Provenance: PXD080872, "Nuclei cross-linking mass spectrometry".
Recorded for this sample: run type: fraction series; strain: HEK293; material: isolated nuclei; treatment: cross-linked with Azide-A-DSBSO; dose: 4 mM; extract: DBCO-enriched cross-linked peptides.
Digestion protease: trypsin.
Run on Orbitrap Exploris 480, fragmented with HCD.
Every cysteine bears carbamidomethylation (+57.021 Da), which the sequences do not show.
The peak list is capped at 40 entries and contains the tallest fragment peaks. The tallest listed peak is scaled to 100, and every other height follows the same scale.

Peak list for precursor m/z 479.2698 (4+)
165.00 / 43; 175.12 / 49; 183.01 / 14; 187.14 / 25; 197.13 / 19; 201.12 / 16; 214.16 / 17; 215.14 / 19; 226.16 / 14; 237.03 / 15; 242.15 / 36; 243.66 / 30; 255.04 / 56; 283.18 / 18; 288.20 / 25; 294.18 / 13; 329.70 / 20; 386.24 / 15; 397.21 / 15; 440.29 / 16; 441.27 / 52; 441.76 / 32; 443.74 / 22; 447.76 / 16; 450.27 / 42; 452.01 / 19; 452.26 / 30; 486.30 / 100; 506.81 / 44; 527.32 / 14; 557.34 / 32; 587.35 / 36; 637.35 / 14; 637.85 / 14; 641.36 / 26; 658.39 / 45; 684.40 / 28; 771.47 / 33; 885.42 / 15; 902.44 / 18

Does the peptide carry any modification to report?
No, there is none to report.

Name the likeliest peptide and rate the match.
KPLTSNCTIQIATPGKGK (confident, 99%)

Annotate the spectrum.
int LT-28 (187.14); int LT-18 (197.13); int IQ-28 (214.16); int LT (215.14); b2 (226.16); int IQ (242.15); y5(2+) (243.66); int PGK (283.18); y6(2+) (294.18); y7(2+) (329.70); y8(2+) (386.24); b4 (440.29); y9-18(2+) (441.27); y9-17(2+) (441.76); y9(2+) (450.27); y5 (486.30); y10(2+) (506.81); b5 (527.32); y11(2+) (557.34); y6 (587.35); y12(2+) (637.35); y12(2+) iso1 (637.85); b6 (641.36); y7 (658.39); y8 (771.47); b8-17 (885.42); b8 (902.44)

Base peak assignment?
The identity of the m/z 486.30 peak is y5: the last 5 residues (PGKGK), charge 1+.

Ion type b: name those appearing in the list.
b2, b4, b5, b6 and b8.

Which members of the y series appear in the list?
y5, y6, y7, y8, y9, y10, y11 and y12.